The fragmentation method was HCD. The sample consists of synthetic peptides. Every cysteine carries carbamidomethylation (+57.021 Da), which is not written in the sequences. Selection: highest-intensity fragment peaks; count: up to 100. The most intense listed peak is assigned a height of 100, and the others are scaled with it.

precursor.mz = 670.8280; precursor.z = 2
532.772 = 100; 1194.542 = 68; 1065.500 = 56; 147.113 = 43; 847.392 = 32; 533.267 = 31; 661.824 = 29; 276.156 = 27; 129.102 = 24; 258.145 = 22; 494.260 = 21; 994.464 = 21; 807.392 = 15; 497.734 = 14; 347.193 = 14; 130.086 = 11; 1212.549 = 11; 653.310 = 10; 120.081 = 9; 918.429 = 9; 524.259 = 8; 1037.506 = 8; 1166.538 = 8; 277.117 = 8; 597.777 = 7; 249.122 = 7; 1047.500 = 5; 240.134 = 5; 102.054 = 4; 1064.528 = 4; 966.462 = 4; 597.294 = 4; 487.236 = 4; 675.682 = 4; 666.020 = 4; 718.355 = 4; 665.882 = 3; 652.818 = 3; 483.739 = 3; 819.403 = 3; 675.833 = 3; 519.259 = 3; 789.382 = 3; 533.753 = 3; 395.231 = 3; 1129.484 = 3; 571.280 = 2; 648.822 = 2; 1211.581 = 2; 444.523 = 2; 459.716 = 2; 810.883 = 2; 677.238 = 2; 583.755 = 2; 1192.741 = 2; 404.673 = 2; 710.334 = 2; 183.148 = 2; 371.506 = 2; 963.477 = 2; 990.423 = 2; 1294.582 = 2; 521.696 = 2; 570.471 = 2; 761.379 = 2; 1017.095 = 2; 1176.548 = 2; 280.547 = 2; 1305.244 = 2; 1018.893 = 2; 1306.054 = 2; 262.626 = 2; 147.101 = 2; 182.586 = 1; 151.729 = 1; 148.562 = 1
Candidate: FETRPSEFAEK (confidence 99%)
Elemental formula: C60H89N15O20; Cleavages seen: 10 of 10
Fragment annotation:
102.054	immonium E
120.081	immonium F
129.102	y1-H2O
130.086	y1-NH3
147.113	y1
249.122	a2
258.145	y2-H2O
276.156	y2
277.117	b2
347.193	y3
494.260	y4
497.734	b8^2
532.772	y9^2
597.294	y10^2
597.777	b10^2
661.824	precursor-H2O^2
710.334	y6
718.355	b6
789.382	y7-H2O
807.392	y7
819.403	a7
847.392	b7
963.477	y8
966.462	a8
994.464	b8
1037.506	a9
1047.500	b9-H2O
1064.528	y9
1065.500	b9
1176.548	b10-H2O
1194.542	b10